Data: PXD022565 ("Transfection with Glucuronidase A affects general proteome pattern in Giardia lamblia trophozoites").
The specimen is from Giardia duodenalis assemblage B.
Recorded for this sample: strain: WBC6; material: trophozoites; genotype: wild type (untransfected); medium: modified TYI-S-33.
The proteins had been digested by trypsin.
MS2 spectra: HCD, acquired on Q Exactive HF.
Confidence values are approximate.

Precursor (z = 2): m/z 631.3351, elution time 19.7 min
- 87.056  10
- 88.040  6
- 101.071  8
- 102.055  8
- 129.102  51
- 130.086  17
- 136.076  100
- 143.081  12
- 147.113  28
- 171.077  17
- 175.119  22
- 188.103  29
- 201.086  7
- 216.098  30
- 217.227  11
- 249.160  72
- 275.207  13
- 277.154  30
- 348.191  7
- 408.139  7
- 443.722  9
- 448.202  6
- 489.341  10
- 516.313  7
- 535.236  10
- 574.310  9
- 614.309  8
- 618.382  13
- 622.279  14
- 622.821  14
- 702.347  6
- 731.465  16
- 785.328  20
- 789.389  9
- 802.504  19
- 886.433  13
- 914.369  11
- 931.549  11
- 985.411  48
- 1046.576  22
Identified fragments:
a1: 87.056
immonium D: 88.040
immonium E: 102.055
y1-H2O: 129.102
y1-NH3: 130.086
y1: 147.113
a2: 188.103
b2: 216.098
y2: 275.207
y4: 489.341
y10 2+: 574.310
y5: 618.382
precursor-NH3 2+: 622.821
y6: 731.465
y7: 802.504
y8: 931.549
y9: 1046.576
Rank 1: NTDEALETIKK [confident, 99%]
Formula: C53H92N14O21
Theoretical neutral mass: 1260.6561 Da
Error: -0.4 ppm
Explained intensity: 40%
Backbone bonds with an ion: 9 of 10
Residues the ladder does not order: T8-I9
Probable second peptide in the scan: YLAEYSSGEDK (2+, m/z 631.28): b2 277.154, b3 348.191, y4 448.202, y5 535.236, y7 785.328, y8 914.369, y9 985.411